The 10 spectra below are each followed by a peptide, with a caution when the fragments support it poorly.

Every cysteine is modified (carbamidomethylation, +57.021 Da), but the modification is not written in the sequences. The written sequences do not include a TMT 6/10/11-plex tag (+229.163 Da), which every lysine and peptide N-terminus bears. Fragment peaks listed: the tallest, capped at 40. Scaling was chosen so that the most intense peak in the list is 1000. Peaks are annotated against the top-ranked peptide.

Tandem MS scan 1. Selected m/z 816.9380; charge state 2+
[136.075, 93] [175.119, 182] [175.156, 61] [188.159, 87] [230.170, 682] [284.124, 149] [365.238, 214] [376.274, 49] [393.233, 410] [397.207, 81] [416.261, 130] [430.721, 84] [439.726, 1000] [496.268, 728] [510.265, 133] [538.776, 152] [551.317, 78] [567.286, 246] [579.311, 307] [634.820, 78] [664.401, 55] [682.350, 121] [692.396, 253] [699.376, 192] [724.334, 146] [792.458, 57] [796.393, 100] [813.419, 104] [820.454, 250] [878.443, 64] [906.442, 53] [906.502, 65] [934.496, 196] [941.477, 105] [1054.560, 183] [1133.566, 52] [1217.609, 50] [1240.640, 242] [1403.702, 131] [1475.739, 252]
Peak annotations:
175.119,y1 +R
416.261,y3 +LQ
699.376,y6 +PGE
813.419,y7 +N
941.477,y8 +Q
1054.560,y9 +L
1240.640,y10 +W
393.233,b1 +Y
579.311,b2 +W
692.396,b3 +L
820.454,b4 +Q
934.496,b5 +N
1217.609,b8 +PGE
682.350,y6-NH3
796.393,y7-NH3
365.238,a1
551.317,a2
664.401,a3
792.458,a4
906.502,a5
284.124,int. PGE
397.207,int. PGEL
136.075,Imm-Y
230.170,tag ion
Leading candidate: YWLQNPGELQR (prob. 99%)
Monoisotopic mass: 1631.8623 Da; Order not fixed by the main ion series: P6-E8, L9-Q10

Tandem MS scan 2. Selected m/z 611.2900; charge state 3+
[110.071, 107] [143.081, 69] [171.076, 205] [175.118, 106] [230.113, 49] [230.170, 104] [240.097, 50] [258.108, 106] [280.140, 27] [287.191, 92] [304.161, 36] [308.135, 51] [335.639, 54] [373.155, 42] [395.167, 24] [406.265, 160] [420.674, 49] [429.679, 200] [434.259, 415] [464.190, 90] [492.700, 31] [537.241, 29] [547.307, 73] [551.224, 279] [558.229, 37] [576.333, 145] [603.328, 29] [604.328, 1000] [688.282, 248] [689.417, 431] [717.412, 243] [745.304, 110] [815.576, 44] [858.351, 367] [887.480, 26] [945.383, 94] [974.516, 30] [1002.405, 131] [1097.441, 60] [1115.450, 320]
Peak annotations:
175.118,y1 +R
304.161,y2 +E
464.190,y3 +C
551.224,y4 +S
688.282,y5 +H
745.304,y6 +G
373.155,y6++
858.351,y7 +P(+15.99)
429.679,y7++
945.383,y8 +S
1002.405,y9 +G
1115.450,y10 +P(+15.99)
558.229,y10++
287.191,b1 +G
434.259,b2 +F
547.307,b3 +P(+15.99)
604.328,b4 +G
717.412,b5 +I
887.480,b7 +P(+15.99)G
974.516,b8 +S
335.639,y5-H2O++
420.674,y7-H2O++
492.700,y9-H2O++
1097.441,y10-H2O
406.265,a2
576.333,a4
689.417,a5
143.081,int. P(+15.99)G-CO
171.076,int. P(+15.99)G
240.097,int. P(+15.99)GS-H2O
258.108,int. P(+15.99)GS
308.135,int. P(+15.99)GH
395.167,int. SP(+15.99)GH
110.071,Imm-H
230.170,tag ion
Leading candidate: GFP(+15.99)GIP(+15.99)GSP(+15.99)GHSCER (prob. 90%)
Monoisotopic mass: 1830.8522 Da; Order not fixed by the main ion series: none

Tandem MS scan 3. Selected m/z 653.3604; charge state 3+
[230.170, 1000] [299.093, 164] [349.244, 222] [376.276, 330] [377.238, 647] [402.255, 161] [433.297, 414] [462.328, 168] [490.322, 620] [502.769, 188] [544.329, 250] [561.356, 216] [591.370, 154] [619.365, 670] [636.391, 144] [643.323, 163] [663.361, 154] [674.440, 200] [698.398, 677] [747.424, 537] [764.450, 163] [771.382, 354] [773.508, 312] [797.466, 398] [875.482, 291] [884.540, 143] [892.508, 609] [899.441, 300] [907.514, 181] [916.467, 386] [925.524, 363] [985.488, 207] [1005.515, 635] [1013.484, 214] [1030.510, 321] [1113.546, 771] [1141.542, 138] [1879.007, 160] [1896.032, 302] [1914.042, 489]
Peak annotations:
376.276,y1 +K
377.238,b1 +F
490.322,b2 +L
643.323,b3 +E(+23.96)
771.382,b4 +Q
899.441,b5 +Q
1013.484,b6 +N
1141.542,b7 +Q
349.244,a1
462.328,a2
985.488,a6
1113.546,a7
230.170,tag ion
Leading candidate: FLEQQNQVLQTK, carrying an aluminium ion in place of three protons (+23.958 Da) at an undetermined site (prob. 90%)

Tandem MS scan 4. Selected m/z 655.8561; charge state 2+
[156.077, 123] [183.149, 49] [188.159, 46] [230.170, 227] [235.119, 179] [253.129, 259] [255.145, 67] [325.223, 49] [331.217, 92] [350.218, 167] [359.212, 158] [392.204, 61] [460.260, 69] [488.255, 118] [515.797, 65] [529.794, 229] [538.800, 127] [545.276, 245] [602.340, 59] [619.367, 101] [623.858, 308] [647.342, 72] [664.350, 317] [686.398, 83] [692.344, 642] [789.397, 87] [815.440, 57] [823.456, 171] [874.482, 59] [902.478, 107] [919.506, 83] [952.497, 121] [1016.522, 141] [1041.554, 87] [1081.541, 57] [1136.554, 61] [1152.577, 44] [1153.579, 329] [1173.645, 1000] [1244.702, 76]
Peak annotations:
156.077,y1 +H
253.129,y2 +P
619.367,y5 +PIR
823.456,y7 +GF
952.497,y8 +E
359.212,b1 +E
488.255,b2 +E
545.276,b3 +G
692.344,b4 +F
789.397,b5 +P
902.478,b6 +I
529.794,b7++ +R
235.119,y2-H2O
392.204,y3-NH3
602.340,y5-NH3
1041.554,b7-NH3
331.217,a1
460.260,a2
664.350,a4
874.482,a6
647.342,precursor-NH3++
230.170,tag ion
Leading candidate: EEGFPIRPH (prob. 99%)
Monoisotopic mass: 1309.6982 Da; Cleavage: one end was not made by the enzyme; Order not fixed by the main ion series: none

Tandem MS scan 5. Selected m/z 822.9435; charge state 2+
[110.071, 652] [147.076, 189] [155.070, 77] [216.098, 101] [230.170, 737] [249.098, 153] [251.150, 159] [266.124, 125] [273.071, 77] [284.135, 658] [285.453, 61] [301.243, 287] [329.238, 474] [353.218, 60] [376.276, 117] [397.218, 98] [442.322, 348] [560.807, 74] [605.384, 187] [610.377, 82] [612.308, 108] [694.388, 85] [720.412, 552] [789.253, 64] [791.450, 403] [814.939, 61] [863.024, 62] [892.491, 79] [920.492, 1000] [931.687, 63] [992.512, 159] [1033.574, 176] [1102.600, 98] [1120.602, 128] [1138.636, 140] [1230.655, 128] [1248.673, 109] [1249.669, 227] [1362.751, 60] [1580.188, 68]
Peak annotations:
147.076,y1 +Q
284.135,y2 +H
397.218,y3 +I
612.308,y5 +SQ
329.238,b1 +V
442.322,b2 +L
605.384,b3 +Y
720.412,b4 +D
791.450,b5 +A
920.492,b6 +E
1033.574,b7 +I
1120.602,b8 +S
1248.673,b9 +Q
266.124,y2-H2O
1102.600,b8-H2O
1230.655,b9-H2O
301.243,a1
892.491,a6
216.098,int. SQ
251.150,int. IH
110.071,Imm-H
230.170,tag ion
Leading candidate: VLYDAEISQIHQ (prob. 99%)
Monoisotopic mass: 1643.8722 Da; Cleavage: one end was not made by the enzyme; Order not fixed by the main ion series: none

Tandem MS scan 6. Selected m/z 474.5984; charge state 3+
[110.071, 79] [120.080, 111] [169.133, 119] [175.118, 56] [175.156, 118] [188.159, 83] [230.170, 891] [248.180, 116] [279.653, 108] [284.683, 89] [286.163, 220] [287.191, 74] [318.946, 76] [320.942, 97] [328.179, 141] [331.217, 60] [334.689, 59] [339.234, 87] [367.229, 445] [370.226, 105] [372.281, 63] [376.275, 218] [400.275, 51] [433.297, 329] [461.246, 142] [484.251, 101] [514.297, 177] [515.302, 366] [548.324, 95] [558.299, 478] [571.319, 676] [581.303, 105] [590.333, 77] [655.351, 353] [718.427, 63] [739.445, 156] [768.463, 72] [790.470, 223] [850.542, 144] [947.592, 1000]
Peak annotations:
461.246,y4
558.299,y5 +P
279.653,y5++
655.351,y6 +P
328.179,y6++
367.229,b1 +H
514.297,b2 +F
571.319,b3 +G
286.163,b3++
334.689,b4++ +P
339.234,a1
110.071,Imm-H
120.080,Imm-F
230.170,tag ion
Leading candidate: HFGPVPPSQGR(+14.02) (prob. 40%)

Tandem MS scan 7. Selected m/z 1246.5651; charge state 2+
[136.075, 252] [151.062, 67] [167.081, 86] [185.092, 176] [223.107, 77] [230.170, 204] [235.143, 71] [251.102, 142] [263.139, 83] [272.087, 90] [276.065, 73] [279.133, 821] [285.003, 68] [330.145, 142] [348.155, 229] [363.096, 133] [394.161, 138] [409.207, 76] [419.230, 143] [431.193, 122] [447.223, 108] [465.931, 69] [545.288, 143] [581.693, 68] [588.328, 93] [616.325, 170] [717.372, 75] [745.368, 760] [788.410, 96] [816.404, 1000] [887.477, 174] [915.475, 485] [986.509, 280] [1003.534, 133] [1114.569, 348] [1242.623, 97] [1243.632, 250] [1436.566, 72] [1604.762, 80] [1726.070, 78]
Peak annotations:
279.133,y2 +PY
394.161,y3 +D
545.288,b5
616.325,b6 +A
745.368,b7 +E
816.404,b8 +A
915.475,b9 +V
986.509,b10 +A
1114.569,b11 +Q
1242.623,b12 +Q
588.328,a6
717.372,a7
788.410,a8
887.477,a9
167.081,int. PS-H2O
185.092,int. PS
223.107,int. SY-CO
235.143,int. YV-CO
251.102,int. SY
263.139,int. YV
276.065,int. CD
330.145,int. PSY-H2O
348.155,int. PSY
363.096,int. SCD
447.223,int. PSYV
136.075,Imm-Y
230.170,tag ion
Leading candidate: GGGGSAEAVAQQPSYVYSCDPY (prob. 90%)
Monoisotopic mass: 2491.1165 Da; Cleavage: one end was not made by the enzyme; Order not fixed by the main ion series: G1-S5, P13-C19, P21-Y22

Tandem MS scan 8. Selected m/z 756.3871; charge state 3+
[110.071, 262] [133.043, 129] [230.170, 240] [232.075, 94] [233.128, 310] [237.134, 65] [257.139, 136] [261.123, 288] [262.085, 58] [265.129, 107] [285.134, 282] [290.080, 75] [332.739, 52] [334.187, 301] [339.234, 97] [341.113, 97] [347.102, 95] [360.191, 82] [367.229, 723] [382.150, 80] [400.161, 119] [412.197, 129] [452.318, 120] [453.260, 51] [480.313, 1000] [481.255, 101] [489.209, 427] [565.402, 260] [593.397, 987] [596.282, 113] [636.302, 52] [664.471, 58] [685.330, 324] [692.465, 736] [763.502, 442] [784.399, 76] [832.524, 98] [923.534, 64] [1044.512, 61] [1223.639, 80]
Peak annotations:
489.209,y4
685.330,y6 +PV
784.399,y7 +V
1044.512,y9 +PY
367.229,b1 +H
480.313,b2 +I
593.397,b3 +I
692.465,b4 +V
763.502,b5 +A
923.534,b6 +C
1223.639,b9 +EGN
453.260,b6-H2O++
339.234,a1
452.318,a2
565.402,a3
664.471,a4
232.075,int. AC
233.128,int. PY-CO
237.134,int. VH
257.139,int. HF-CO
261.123,int. PY
262.085,int. CE-CO
285.134,int. HF
290.080,int. CE
334.187,int. PVH
347.102,int. CEG
360.191,int. PYV
400.161,int. HFD
481.255,int. PVHF
596.282,int. PVHFD
110.071,Imm-H
133.043,Imm-C(cam)
230.170,tag ion
Leading candidate: HIIVACEGNPYVPVHFDA (prob. 99%)
Monoisotopic mass: 2266.1408 Da; Cleavage: one end was not made by the enzyme; Order not fixed by the main ion series: E7-N9, P10-Y11, P13-V14, H15-A18

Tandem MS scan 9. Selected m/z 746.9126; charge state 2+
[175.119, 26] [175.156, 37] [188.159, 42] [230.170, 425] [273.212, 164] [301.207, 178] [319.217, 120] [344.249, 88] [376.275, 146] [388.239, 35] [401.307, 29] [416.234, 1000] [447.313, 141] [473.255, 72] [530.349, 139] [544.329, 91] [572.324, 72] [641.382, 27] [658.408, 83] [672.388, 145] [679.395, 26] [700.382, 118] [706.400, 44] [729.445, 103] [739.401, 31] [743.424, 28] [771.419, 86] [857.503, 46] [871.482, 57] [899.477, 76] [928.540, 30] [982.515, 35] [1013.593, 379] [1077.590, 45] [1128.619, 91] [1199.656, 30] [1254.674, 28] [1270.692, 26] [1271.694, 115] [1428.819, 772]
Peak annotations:
376.275,y1 +K
447.313,y2 +A
1077.590,y8
301.207,b1 +A
416.234,b2 +N(+0.98)
473.255,b3 +G
572.324,b4 +V
700.382,b5 +Q
771.419,b6 +A
899.477,b7 +Q
530.349,y3-CH4SO
658.408,y4-CH4SO
729.445,y5-CH4SO
857.503,y6-CH4SO
1013.593,y8-CH4SO
1128.619,y9-CH4SO
982.515,b8-CH4SO
273.212,a1
388.239,a2
544.329,a4
672.388,a5
743.424,a6
871.482,a7
230.170,tag ion
Leading candidate: AN(+0.98)GVQAQM(+15.99)AK (prob. 99%)
Monoisotopic mass: 1491.8121 Da; Order not fixed by the main ion series: none

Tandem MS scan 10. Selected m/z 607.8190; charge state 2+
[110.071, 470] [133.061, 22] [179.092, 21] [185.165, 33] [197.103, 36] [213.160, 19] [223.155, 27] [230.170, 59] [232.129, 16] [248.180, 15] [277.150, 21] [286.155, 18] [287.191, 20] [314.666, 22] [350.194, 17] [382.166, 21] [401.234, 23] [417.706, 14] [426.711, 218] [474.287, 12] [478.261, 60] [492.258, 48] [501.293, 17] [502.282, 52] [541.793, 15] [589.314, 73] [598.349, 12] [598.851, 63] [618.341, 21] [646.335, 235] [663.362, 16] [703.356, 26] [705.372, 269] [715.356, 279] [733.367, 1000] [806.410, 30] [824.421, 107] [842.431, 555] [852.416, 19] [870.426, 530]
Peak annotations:
133.061,y1 +N
232.129,y2 +V
287.191,b1 +G
401.234,b2 +N
502.282,b3 +T
589.314,b4 +S
646.335,b5 +G
733.367,b6 +S
870.426,b7 +H
492.258,b8++ +I
541.793,b9++ +V
715.356,b6-H2O
852.416,b7-H2O
426.711,b7-H2O++
474.287,a3
618.341,a5
705.372,a6
842.431,a7
185.165,int. IV-CO
213.160,int. IV
110.071,Imm-H
230.170,tag ion
Leading candidate: GNTSGSHIVN (prob. 99%)
Monoisotopic mass: 1213.6254 Da; Cleavage: one end was not made by the enzyme; Order not fixed by the main ion series: none

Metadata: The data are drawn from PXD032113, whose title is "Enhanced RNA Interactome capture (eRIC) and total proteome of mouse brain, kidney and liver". The sample was sourced from Mus musculus. The sample was digested using trypsin. The instrument used was Orbitrap Fusion Lumos.